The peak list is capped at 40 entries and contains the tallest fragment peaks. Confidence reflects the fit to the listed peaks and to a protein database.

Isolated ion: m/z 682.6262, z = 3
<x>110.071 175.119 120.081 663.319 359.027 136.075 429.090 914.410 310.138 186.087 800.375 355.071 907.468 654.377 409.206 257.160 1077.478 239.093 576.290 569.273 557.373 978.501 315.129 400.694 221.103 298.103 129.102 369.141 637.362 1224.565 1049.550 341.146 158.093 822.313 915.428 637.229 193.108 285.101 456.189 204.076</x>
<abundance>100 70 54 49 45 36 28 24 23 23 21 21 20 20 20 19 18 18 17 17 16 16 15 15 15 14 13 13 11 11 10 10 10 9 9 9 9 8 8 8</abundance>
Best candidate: HM[Oxidation]N[Deamidated]STSFFYNHSSQWR
Match probability: 0.85
Modified residues: oxidation on M2 and deamidation on N3 | Formula: C90H120N26O28S | Calculated mass: 2044.8486 Da | Error: +4.0 ppm | Intensity explained: 52% | Cleavages seen: 8 of 15
Assigned peaks:
110.071: immonium H
120.081: immonium F
136.075: immonium Y
158.093: y1-NH3
175.119: y1
221.103: b2-CH4SO
285.101: b2
400.694: y6++
576.290: y4
663.319: y5
800.375: y6
822.313: b7
914.410: y7
1077.478: y8
1224.565: y9

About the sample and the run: Digested with trypsin. Fragmentation by HCD; spectra measured on Q Exactive.